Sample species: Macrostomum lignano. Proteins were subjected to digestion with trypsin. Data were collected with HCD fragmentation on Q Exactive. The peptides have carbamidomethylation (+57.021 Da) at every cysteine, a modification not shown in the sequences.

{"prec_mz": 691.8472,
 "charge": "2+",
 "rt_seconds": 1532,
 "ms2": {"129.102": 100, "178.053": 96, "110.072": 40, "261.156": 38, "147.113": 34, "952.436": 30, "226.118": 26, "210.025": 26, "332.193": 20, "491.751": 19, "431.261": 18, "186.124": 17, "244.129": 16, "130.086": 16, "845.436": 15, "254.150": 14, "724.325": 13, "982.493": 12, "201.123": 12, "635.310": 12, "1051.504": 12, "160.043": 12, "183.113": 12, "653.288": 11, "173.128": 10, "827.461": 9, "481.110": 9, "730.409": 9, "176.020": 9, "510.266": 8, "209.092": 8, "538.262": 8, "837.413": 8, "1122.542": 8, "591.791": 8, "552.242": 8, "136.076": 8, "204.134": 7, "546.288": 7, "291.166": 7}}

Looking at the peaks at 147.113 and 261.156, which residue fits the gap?
Delta = 114.043; match: asparagine (N) (residue mass 114.043).

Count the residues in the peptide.
13 amino acid residues.

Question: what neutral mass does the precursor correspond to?
Neutral mass = 2 × (m/z − 1.00728) = 1381.680 Da.

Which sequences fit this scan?
LSAEHDALDVANK
Reliability: 0.99
Could also be: nothing close

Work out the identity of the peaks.
- y1 +K, 147.113
- y2 +N, 261.156
- y3 +A, 332.193
- y4 +V, 431.261
- y5 +D, 546.288
- y7 +AL, 730.409
- y8 +D, 845.436
- y9 +H, 982.493
- y9^2+, 491.751
- y11^2+ +AE, 591.791
- y12^2+ +S, 635.310
- b2 +LS, 201.123
- b5 +AEH, 538.262
- b6 +D, 653.288
- b7 +A, 724.325
- b8 +L, 837.413
- b9 +D, 952.436
- b10 +V, 1051.504
- b11 +A, 1122.542
- y1-H2O, 129.102
- y1-NH3, 130.086
- y2-NH3, 244.129
- b2-H2O, 183.113
- b3-H2O, 254.150
- a2, 173.128
- a5, 510.266
- Imm-H, 110.072

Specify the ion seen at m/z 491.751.
The peak at m/z 491.751 belongs to y9^2+, i.e. the last 9 residues (HDALDVANK), charge 2+.